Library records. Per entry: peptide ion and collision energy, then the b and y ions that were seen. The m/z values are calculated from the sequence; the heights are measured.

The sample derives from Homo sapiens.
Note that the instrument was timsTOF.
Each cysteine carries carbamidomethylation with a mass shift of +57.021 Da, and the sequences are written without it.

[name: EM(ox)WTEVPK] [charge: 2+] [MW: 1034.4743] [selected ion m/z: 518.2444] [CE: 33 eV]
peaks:
792.323  61 = b6
759.404  92 = y6
693.255  63 = b5
573.324  100 = y5
564.212  99 = b4
472.277  72 = y4
343.234  59 = y3
244.166  84 = y2

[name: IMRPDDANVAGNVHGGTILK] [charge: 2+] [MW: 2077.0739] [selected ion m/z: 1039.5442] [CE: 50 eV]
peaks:
1547.738  46 = b15
1083.525  70 = b10
1012.488  28 = b9
824.499  43 = y8
725.430  60 = y7
588.372  100 = y6
531.350  34 = y5
401.233  87 = b3

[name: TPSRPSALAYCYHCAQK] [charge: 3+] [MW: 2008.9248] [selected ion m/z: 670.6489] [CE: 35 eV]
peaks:
1129.455  23 = y8
1044.547  19 = b10
966.392  17 = y7
954.946  53 = y16 2+
932.417  34 = b16 2+
881.484  40 = b9
868.388  68 = b15 2+
832.869  43 = b14 2+
810.447  40 = b8
806.361  81 = y6
697.363  62 = b7
657.292  64 = y10 2+
643.298  48 = y5
626.326  81 = b6
600.750  65 = y9 2+
522.777  71 = b10 2+
483.700  56 = y7 2+
442.241  69 = b4
441.246  100 = b9 2+
405.727  67 = b8 2+
313.666  99 = b6 2+

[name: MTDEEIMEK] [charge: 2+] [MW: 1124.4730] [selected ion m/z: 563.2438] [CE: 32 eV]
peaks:
994.440  100 = y8
893.392  41 = y7
778.365  60 = y6
719.292  66 = b6
649.323  70 = y5
606.208  44 = b5
520.280  46 = y4
477.165  40 = b4
407.196  48 = y3

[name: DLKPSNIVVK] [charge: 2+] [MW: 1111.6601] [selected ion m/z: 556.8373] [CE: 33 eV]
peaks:
966.562  14 = b9
884.556  7 = y8
867.493  50 = b8
768.425  24 = b7
756.461  100 = y7
659.409  15 = y6
655.341  35 = b6
357.213  31 = b3
345.250  17 = y3

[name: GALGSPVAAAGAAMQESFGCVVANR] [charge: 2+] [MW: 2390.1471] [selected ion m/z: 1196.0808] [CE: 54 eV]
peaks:
1397.630  54 = y12
1266.590  25 = y11
1125.572  54 = b14
994.532  27 = b13
923.495  41 = b12
852.457  32 = b11
795.436  35 = b10
724.399  100 = b9
718.366  75 = y6
653.362  7 = b8
582.325  43 = b7
558.336  64 = y5
459.267  62 = y4
360.199  89 = y3
299.171  49 = b4

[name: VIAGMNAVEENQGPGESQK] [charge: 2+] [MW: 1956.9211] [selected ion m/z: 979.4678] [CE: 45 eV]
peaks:
1486.677  67 = y14
1301.597  58 = y12
1202.528  79 = y11
1128.535  100 = b11
756.407  58 = b8
702.342  67 = y7
657.339  76 = b7
645.320  100 = y6
362.203  63 = y3

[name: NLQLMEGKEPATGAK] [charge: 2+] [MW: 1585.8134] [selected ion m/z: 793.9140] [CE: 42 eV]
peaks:
1231.635  76 = y12
1118.551  35 = y11
987.511  43 = y10
858.468  100 = y9
544.309  55 = y6
356.193  67 = b3

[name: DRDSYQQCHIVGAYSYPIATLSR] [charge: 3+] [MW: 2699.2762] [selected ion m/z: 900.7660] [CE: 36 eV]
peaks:
1397.742  60 = y13
1170.615  8 = y10
1163.531  7 = b20 2+
1007.552  88 = y9
972.421  26 = b16 2+
920.520  21 = y8
904.462  27 = y16 2+
765.841  53 = b13 2+
757.457  44 = y7
755.917  93 = y14 2+
730.323  67 = b12 2+
701.812  100 = b11 2+
652.278  67 = b10 2+
621.330  54 = y11 2+
595.736  83 = b9 2+
547.320  74 = y5
476.283  36 = y4
387.162  57 = b3

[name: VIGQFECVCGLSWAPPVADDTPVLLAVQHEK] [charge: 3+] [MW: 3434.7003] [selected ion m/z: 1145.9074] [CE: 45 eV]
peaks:
933.450  26 = b8
914.994  100 = y17 2+
732.888  43 = y13 2+
711.378  24 = y6
413.214  24 = y3
398.240  68 = b4